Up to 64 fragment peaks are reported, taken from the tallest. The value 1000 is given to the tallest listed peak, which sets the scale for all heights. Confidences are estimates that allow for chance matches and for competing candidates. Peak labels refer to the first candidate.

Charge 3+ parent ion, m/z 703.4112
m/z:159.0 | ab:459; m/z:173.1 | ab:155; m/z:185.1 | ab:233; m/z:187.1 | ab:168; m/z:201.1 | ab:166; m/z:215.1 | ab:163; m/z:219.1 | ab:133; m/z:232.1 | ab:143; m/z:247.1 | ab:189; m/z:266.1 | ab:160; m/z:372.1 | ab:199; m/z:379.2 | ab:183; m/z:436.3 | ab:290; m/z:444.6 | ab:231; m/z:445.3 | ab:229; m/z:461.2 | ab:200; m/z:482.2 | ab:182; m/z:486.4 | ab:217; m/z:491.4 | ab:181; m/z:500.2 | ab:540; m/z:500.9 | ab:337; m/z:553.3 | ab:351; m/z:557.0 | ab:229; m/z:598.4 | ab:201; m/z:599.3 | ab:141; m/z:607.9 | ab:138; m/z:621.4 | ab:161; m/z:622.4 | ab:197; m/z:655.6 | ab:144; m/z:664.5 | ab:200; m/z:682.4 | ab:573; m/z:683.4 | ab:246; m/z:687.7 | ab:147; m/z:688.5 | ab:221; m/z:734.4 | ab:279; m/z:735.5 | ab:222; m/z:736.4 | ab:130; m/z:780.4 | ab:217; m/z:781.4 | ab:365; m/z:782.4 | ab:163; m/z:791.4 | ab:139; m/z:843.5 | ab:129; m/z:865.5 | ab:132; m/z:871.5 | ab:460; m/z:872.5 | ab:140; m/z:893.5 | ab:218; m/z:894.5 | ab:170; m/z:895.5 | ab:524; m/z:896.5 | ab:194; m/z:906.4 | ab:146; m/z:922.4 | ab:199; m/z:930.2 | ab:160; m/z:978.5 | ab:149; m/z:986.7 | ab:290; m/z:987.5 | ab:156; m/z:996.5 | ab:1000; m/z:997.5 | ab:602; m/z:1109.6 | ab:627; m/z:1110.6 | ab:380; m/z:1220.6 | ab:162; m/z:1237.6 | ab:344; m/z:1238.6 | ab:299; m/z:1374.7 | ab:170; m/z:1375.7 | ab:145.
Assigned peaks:
| m/z | ion |
|---|---|
| 185.1 | y1 |
| 482.2 | y4 |
| 553.3 | y5 |
| 682.4 | y6 |
| 781.4 | y7 |
| 895.5 | y8 |
| 996.5 | y9 |
| 1109.6 | y10 |
| 1237.6 | y11 |
| 1374.7 | y12 |
| 687.7 | y12++ |
| 865.5 | y15++ |
| 930.2 | y16++ |
| 986.7 | y17++ |
| 379.2 | b3 |
| 621.4 | b5 |
| 734.4 | b6 |
| 871.5 | b7 |
| 436.3 | b7++ |
| 500.2 | b8++ |
| 557.0 | b9++ |
| 232.1 | b2-H2O |
| 598.4 | b10-H2O++ |
| 843.5 | a7 |
| 664.5 | b11++ or y6-H2O |
| 683.4 | y6 iso1 |
| 782.4 | y7 iso1 |
| 872.5 | b7 iso1 |
| 896.5 | y8 iso1 |
| 997.5 | y9 iso1 |
| 1110.6 | y10 iso1 |
| 1238.6 | y11 iso1 |
| 1375.7 | y12 iso1 |
Candidates, best first: {"K(+8.01)LEEIIHQITNVEALIAR(+10.01)": "firm, 99%"}
Mods: a heavy SILAC label on K1 and a heavy SILAC label on R18
Formula: C81[13C]12H160N20[15N]6O28
Monoisotopic mass: 2107.2120 Da
Mass error: -0.1 ppm
Share of listed intensity explained: 63%
From protein: Rab3 GTPase-activating protein catalytic subunit (RAB3GAP1, Q15042)
Protein's organism: Homo sapiens
Stretches of unproven order: E4-I5, L15-A17

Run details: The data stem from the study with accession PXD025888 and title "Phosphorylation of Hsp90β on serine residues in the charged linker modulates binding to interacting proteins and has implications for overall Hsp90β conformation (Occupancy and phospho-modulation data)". Species sampled: Homo sapiens. Instrument for these spectra: Orbitrap Fusion. Expect fragment mass errors of up to 0.5 m/z.